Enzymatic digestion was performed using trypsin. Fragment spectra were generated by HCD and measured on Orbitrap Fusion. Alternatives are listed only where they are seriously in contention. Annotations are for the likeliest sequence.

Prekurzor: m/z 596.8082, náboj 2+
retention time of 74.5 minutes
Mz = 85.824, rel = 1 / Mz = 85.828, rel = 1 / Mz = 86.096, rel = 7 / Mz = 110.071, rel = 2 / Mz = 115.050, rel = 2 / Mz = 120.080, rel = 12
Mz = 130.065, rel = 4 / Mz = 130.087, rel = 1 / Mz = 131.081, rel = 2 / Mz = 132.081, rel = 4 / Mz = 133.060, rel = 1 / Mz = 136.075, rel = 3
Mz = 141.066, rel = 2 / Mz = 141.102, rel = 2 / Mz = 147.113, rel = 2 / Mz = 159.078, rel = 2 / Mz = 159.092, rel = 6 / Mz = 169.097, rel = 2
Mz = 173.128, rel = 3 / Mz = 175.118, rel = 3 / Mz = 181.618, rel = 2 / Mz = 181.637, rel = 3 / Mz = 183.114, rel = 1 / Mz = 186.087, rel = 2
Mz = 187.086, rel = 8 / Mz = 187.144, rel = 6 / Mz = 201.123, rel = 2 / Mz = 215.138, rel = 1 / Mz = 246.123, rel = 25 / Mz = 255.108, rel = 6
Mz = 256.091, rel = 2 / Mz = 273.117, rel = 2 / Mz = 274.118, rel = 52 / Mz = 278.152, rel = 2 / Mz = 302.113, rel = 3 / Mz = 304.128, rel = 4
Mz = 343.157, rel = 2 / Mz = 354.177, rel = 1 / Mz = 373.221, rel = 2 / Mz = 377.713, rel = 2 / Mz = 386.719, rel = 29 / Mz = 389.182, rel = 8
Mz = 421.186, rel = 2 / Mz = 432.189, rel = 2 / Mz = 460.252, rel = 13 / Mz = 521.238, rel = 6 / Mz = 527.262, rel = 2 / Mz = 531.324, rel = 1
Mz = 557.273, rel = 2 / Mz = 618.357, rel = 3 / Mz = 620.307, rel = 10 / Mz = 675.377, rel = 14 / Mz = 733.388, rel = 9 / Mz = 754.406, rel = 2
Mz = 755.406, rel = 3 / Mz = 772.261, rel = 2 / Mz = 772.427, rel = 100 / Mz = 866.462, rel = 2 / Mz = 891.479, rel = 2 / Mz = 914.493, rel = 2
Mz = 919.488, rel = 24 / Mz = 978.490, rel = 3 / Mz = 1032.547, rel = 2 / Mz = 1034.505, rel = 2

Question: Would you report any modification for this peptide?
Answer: No, there is none to report.

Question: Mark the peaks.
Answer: imm F = 120.080, imm W = 159.092, y1 = 175.118, a2 = 246.123, b2 = 274.118, y8-H2O 2+ = 377.713, y8 2+ = 386.719, internal FPGS = 389.182, b3 = 421.186, y9 2+ = 460.252, y5 = 531.324, y6 = 618.357, y7 = 675.377, y8-NH3 = 755.406, y8 = 772.427

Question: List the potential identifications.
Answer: SWFPGSSVVAR
Match confidence: 99%

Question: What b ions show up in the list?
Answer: b2 and b3.

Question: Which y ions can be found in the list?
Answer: y1, y5, y6, y7, y8 and y9.

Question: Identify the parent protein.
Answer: At2g36290 (At2g36290, Q84VY8), residues 255 to 265 (not unique: other genes encoding it, 2).